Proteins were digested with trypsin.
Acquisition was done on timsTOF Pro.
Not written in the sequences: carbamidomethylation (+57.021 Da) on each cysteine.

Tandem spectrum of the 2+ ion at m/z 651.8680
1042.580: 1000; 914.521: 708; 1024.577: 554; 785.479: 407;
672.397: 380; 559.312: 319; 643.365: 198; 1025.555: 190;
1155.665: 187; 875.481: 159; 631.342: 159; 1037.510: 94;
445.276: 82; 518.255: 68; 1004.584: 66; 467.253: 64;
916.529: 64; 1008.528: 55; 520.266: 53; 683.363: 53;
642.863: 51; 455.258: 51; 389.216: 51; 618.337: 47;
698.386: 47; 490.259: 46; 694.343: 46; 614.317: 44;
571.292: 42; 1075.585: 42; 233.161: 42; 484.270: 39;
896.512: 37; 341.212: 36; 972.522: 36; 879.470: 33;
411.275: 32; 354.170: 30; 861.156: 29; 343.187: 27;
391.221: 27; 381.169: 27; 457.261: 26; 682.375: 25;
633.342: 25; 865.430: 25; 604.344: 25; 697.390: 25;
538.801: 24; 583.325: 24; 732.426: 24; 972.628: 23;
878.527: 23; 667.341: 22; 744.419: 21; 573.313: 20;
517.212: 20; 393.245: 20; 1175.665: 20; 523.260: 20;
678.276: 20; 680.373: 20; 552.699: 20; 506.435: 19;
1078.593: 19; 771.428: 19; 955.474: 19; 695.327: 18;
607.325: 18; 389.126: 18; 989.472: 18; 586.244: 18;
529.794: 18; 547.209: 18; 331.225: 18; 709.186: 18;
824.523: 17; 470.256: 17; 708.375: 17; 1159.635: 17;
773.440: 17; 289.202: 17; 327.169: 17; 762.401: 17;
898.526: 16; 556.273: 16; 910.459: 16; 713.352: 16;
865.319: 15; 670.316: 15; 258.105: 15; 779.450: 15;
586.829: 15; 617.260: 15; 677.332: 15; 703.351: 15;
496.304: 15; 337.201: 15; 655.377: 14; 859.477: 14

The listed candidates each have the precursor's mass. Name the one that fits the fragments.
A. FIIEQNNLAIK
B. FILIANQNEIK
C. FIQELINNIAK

The peptide is FIQELINNIAK (C). Matched fragment ions of the b and y series: 5 for A, 5 for B and 13 for C.

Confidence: confident, 99%
Explained peaks:
y9 1042.580
y8 914.521
y9-H2O 1024.577
y7 785.479
y6 672.397
y5 559.312
parent-NH3 2+ 643.365
y9-NH3 1025.555
y10 1155.665
b5 631.342
y4 445.276
b4 518.255
parent-H2O 2+ 642.863
internal LINN 455.258
b3 389.216
a4 490.259
b5-NH3 614.317
a2 233.161
internal IQEL 484.270
y8-H2O 896.512
b8 972.522
b6 744.419
y7 2+ 393.245
b8-NH3 955.474
y3 331.225
internal ELIN 470.256
internal QE 258.105
y6-NH3 655.377